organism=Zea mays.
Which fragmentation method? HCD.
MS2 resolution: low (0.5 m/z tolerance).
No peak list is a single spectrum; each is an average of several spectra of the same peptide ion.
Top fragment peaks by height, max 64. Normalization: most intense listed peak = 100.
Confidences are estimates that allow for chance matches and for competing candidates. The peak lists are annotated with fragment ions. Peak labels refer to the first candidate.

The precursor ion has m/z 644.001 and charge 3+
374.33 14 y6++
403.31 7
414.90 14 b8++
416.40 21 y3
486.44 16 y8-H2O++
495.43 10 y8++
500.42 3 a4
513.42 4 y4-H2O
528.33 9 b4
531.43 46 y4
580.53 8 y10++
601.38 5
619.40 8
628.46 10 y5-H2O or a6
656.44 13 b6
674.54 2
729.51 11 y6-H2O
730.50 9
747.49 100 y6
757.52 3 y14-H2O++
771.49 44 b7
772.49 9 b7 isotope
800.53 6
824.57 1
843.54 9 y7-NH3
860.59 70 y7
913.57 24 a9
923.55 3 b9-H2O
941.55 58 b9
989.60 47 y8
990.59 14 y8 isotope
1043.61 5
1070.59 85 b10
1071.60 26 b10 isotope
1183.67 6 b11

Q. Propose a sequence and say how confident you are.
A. LREEGADGLELTDDRIK - 98%